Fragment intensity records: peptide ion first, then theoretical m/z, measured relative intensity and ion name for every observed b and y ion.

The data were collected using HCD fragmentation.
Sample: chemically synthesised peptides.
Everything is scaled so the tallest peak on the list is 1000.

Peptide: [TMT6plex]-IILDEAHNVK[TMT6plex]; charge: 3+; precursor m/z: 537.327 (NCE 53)
(343.254 1000) (b1);
(363.727 20) (y4(2+));
(376.276 480) (y1);
(456.338 530) (b2);
(475.344 190) (y2);
(569.422 140) (b3);
(589.387 170) (y3);
(684.449 640) (b4);
(726.446 10) (y4);
(813.492 180) (b5);
(884.529 40) (b6)

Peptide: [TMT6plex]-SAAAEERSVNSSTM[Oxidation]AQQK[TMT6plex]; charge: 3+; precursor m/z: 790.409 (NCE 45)
(317.202 619) (b1);
(376.276 907) (y1);
(388.239 557) (b2);
(459.276 825) (b3);
(472.754 247) (b7(2+));
(504.334 629) (y2);
(516.270 72) (b8(2+));
(530.314 866) (b4);
(565.804 72) (b9(2+));
(622.825 155) (b10(2+));
(632.393 340) (y3);
(659.356 1000) (b5);
(666.341 144) (b11(2+));
(703.430 381) (y4);
(709.857 113) (b12(2+));
(788.399 516) (b6);
(944.500 72) (b7);
(991.494 31) (y16(2+));
(1031.532 52) (b8);
(1244.643 62) (b10);
(1418.707 31) (b12);
(1993.945 41) (b17)

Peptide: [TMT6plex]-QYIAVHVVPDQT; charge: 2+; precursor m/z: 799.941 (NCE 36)
(248.124 50) (y2);
(358.229 60) (b1);
(363.151 20) (y3);
(460.204 130) (y4);
(471.274 400) (b6(2+));
(520.808 80) (b7(2+));
(521.292 130) (b2);
(559.272 30) (y5);
(570.342 20) (b8(2+));
(634.376 200) (b3);
(705.413 590) (b4);
(804.482 1000) (b5);
(941.541 260) (b6);
(1040.609 100) (b7);
(1139.677 40) (b8)

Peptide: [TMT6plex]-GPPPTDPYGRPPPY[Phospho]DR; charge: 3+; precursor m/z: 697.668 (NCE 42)
(175.119 610) (y1);
(287.192 510) (b1);
(290.146 40) (y2);
(364.144 80) (y5(2+));
(384.244 350) (b2);
(412.671 80) (y6(2+));
(481.297 30) (b3);
(490.721 20) (y7(2+));
(519.232 60) (y8(2+));
(533.176 20) (y3);
(630.228 140) (y4);
(634.335 50) (b10(2+));
(649.290 1000) (y10(2+));
(679.398 60) (b5);
(727.281 240) (y5);
(794.425 720) (b6);
(805.854 20) (y13(2+));
(824.334 670) (y6);
(980.435 20) (y7);
(1297.573 20) (y10)

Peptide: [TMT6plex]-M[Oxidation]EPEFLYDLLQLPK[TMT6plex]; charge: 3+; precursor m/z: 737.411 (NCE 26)
(237.168 30) (y2(2+));
(376.276 50) (y1);
(414.281 10) (y5(2+));
(473.328 1000) (y2);
(506.248 30) (b2);
(586.413 180) (y3);
(714.471 190) (y4);
(732.344 50) (b4);
(827.555 50) (y5);
(879.412 160) (b5);
(992.496 150) (b6);
(1155.559 40) (b7);
(1270.586 220) (b8);
(1383.670 60) (b9);
(1496.754 40) (b10)

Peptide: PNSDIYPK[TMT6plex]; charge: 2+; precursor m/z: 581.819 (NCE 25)
(212.103 200) (b2);
(299.135 100) (b3);
(376.276 460) (y1);
(414.162 240) (b4);
(473.328 1000) (y2);
(527.246 260) (b5);
(636.392 610) (y3);
(690.309 270) (b6);
(749.476 130) (y4);
(864.503 90) (y5);
(951.535 200) (y6);
(1065.578 50) (y7)

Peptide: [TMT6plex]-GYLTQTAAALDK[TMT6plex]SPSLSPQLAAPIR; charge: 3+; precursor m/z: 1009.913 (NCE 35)
(175.119 286) (y1);
(287.192 71) (b1);
(385.256 214) (y3);
(450.255 250) (b2);
(456.293 107) (y4);
(563.339 250) (b3);
(664.387 179) (b4);
(792.445 214) (b5);
(846.490 322) (b12(2+));
(847.512 1000) (y14(2+));
(865.525 322) (y8);
(890.006 393) (b13(2+));
(893.493 179) (b6);
(905.025 71) (y15(2+));
(952.557 250) (y9);
(961.567 143) (y16(2+));
(964.530 179) (b7);
(982.049 143) (b15(2+));
(1032.604 107) (y18(2+));
(1035.567 214) (b8);
(1038.591 107) (b16(2+));
(1065.641 107) (y10);
(1068.123 143) (y19(2+));
(1082.107 179) (b17(2+));
(1106.604 214) (b9);
(1118.647 143) (y20(2+));
(1182.676 143) (y21(2+));
(1194.662 143) (b19(2+));
(1219.688 143) (b10);
(1233.200 179) (y22(2+));
(1249.726 643) (y12);
(1251.204 107) (b20(2+));
(1286.723 179) (b21(2+));
(1289.742 143) (y23(2+));
(1334.715 464) (b11);
(1336.758 322) (y13);
(1809.043 107) (y15)

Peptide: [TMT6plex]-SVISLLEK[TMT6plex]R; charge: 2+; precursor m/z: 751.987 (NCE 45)
(175.119 510) (y1);
(317.202 1000) (b1);
(416.271 690) (b2);
(444.297 20) (y5(2+));
(529.355 420) (b3);
(532.377 540) (y2);
(616.387 520) (b4);
(661.419 60) (y3);
(664.931 40) (b8(2+));
(729.471 320) (b5);
(774.503 80) (y4);
(842.555 200) (b6);
(887.588 60) (y5);
(971.597 140) (b7);
(974.620 170) (y6);
(1087.704 130) (y7);
(1186.772 60) (y8)

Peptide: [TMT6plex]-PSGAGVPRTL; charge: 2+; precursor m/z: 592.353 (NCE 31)
(233.150 70) (y2);
(414.255 70) (b2);
(471.276 40) (b3);
(476.282 690) (b8(2+));
(486.303 200) (y4);
(526.806 200) (b9(2+));
(542.314 80) (b4);
(599.335 220) (b5);
(642.393 90) (y6);
(698.403 1000) (b6);
(713.430 40) (y7);
(770.452 120) (y8);
(857.484 110) (y9)

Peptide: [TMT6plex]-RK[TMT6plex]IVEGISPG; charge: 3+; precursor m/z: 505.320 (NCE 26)
(173.092 450) (y2);
(260.124 100) (y3);
(542.866 30) (b5(2+));
(571.377 90) (b6(2+));
(627.919 340) (b7(2+));
(671.435 1000) (b8(2+))

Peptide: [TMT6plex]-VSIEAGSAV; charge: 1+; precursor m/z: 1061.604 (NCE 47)
(118.086 10) (y1);
(189.123 10) (y2);
(329.239 870) (b1);
(416.271 1000) (b2);
(529.355 120) (b3);
(658.397 140) (b4);
(729.434 20) (b5);
(786.456 20) (b6)

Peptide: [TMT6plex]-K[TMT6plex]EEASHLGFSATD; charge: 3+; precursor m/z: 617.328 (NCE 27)
(134.045 45) (y1);
(235.092 439) (y2);
(294.218 15) (b1(2+));
(306.130 45) (y3);
(358.739 45) (b2(2+));
(393.162 45) (y4);
(423.260 45) (b3(2+));
(458.779 30) (b4(2+));
(502.295 136) (b5(2+));
(540.230 30) (y5);
(570.824 1000) (b6(2+));
(597.251 30) (y6);
(627.366 349) (b7(2+));
(655.877 349) (b8(2+));
(710.336 30) (y7);
(729.411 212) (b9(2+));
(772.927 106) (b10(2+));
(808.446 106) (b11(2+));
(1003.582 15) (b5)